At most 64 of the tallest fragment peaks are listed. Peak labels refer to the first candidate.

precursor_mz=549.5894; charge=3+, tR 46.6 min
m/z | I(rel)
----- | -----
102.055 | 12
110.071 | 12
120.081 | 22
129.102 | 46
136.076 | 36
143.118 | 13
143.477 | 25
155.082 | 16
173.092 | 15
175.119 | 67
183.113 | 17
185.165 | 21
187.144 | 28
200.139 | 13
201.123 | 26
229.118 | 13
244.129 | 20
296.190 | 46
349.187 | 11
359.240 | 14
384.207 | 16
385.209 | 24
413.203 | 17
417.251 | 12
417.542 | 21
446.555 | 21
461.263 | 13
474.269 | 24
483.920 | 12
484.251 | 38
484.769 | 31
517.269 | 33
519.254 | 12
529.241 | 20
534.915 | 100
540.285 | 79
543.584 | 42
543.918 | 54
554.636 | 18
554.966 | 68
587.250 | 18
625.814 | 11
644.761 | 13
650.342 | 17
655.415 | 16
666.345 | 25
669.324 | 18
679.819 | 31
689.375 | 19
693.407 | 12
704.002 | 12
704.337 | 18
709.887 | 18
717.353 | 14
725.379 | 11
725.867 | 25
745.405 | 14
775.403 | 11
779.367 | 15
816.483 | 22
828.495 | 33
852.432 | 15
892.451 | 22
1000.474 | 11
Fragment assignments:
* 120.081 = F immonium
* 175.119 = y1
* 359.240 = y3
* 384.207 = b3-H2O
* 474.269 = y4
* 543.584 = prec-H2O+++
* 543.918 = prec-NH3+++
* 587.250 = b10++
* 644.761 = b11++
* 679.819 = y12++
* 717.353 = y7
Likeliest peptide: C[Carbamidomethyl]KLFEITGADDAIR with a calcium ion in place of two protons (+37.947 Da) (unlocalised)
Certainty: very weak, 30%
Observed mass: 1645.746 Da

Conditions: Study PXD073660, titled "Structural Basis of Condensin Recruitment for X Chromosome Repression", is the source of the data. The sample material stems from Caenorhabditis elegans. Digestion of the proteins employed trypsin. The experiment used Orbitrap Ascend as its mass spectrometer.